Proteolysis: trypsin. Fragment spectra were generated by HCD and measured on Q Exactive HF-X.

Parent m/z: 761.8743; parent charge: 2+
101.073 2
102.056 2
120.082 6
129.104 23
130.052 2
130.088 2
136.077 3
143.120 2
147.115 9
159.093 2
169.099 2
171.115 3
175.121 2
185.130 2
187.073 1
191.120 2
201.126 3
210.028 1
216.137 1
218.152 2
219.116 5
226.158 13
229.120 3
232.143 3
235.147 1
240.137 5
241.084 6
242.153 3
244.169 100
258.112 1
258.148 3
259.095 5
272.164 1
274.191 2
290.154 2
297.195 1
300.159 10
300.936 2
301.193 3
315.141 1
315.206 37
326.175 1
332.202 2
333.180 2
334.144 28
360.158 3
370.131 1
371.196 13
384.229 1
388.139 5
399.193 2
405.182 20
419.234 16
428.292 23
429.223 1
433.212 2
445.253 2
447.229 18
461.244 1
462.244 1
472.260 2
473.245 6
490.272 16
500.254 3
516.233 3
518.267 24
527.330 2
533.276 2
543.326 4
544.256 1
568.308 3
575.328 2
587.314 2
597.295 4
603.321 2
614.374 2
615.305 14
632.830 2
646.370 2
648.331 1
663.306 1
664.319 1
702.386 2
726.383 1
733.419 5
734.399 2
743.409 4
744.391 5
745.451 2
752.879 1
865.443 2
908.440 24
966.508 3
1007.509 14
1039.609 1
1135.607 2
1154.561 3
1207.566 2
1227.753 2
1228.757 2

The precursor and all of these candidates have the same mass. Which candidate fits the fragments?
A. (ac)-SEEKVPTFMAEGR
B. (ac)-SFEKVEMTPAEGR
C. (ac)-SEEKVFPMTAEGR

Answer: C
Series b and y, matched ions: 12 for A, 3 for B and 14 for C.

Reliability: firm, 99%
Peak assignments: 102.056 [a1], 120.082 [imm. F], 130.052 [b1], 175.121 [y1], 232.143 [y2], 241.084 [b2-18], 259.095 [b2], 370.131 [b3-18], 388.139 [b3], 516.233 [b4], 533.276 [y5], 568.308 [y10(2+)], 587.314 [a5], 597.295 [b5-18], 615.305 [b5], 632.830 [y11(2+)], 664.319 [y6], 908.440 [y8], 1007.509 [y9], 1135.607 [y10]